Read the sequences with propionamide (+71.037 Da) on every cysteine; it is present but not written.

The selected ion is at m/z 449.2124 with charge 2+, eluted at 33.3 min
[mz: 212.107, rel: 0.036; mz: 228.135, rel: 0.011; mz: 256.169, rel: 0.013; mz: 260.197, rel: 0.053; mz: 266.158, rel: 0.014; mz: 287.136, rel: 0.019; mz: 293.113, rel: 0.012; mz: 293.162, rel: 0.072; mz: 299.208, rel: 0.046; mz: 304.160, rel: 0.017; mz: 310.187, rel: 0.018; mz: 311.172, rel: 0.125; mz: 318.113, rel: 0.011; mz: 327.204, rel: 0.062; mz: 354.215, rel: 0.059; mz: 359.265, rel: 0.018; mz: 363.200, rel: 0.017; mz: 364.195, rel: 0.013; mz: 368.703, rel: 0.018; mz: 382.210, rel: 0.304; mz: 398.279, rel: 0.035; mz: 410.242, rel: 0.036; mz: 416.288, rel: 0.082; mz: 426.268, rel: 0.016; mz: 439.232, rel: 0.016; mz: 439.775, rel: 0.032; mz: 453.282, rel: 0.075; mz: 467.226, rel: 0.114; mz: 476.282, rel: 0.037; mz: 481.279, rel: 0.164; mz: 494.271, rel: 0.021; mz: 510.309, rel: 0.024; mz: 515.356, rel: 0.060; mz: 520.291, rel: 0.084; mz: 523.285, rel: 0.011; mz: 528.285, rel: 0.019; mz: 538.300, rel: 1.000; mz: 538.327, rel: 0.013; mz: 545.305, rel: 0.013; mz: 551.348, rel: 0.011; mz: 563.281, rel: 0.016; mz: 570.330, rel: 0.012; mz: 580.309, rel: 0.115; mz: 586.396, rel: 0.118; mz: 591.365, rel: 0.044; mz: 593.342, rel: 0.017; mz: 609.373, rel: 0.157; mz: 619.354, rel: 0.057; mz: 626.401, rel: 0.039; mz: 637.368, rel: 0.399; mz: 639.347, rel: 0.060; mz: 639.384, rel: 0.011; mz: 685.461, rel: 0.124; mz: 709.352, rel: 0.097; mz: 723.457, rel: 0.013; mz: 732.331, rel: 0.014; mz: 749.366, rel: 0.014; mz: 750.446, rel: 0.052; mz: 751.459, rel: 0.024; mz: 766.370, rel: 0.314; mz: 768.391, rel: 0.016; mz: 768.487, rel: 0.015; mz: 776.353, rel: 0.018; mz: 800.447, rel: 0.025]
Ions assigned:
304.160: y2 +ER
467.226: y3 +Y
580.309: y4 +L
709.352: y5 +E
766.370: y6 +G
318.113: b3 +MGE
287.136: y2-NH3
563.281: y4-NH3
Peptide matches:
* MGELYER - confident, 98%
PTMs: none | Chemical formula: C38H60N10O13S | Calculated mass: 896.4062 Da | Share of listed intensity explained: 15% | Cleavages seen: 5 of 6 | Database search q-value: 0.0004 | Protein match: Neurofilament heavy polypeptide (NEFH, P12036) | Location: 142-148 | Protein's organism: Homo sapiens | Measured neutral mass: 896.410 Da | Stretches of unproven order: E6-R7

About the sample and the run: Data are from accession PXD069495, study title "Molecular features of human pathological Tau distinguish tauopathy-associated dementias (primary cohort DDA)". The sample was obtained from Homo sapiens. Protein digestion was performed with trypsin. The peptides were measured on timsTOF Pro.